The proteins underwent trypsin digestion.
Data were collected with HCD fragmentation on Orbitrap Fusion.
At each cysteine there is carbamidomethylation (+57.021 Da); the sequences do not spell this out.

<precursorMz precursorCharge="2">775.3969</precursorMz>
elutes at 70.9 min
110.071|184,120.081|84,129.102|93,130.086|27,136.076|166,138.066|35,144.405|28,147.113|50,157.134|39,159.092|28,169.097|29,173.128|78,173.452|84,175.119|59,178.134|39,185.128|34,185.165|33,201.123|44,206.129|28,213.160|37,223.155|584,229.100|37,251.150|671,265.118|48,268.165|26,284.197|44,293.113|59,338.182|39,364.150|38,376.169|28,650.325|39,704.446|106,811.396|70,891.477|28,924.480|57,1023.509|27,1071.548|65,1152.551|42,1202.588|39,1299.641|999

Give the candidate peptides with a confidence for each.
HLPMFLSGLSEYR
Estimated confidence: 99%

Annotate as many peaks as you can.
110.07 -> imm(H) | 120.08 -> imm(F) | 136.08 -> imm(Y) | 173.13 -> LS-CO internal | 175.12 -> y1 | 201.12 -> LS internal | 223.16 -> a2 | 229.10 -> PM internal | 251.15 -> b2 | 265.12 -> EY-CO internal | 293.11 -> EY internal | 338.18 -> y2 | 376.17 -> PMF internal | 650.33 -> y11(2+) | 811.40 -> y7 | 924.48 -> y8 | 1071.55 -> y9 | 1202.59 -> y10 | 1299.64 -> y11

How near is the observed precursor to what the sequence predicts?
The calculated m/z comes out at 775.3952, for an error of +2.2 ppm.

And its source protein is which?
Oxidoreductase, YkgE/YkgF-like (SMUL_1318, A0AA86ALB8, Sulfurospirillum multivorans), residues 426 to 438.

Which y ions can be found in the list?
y1, y2, y7, y8, y9, y10 and y11.

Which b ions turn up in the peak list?
b2.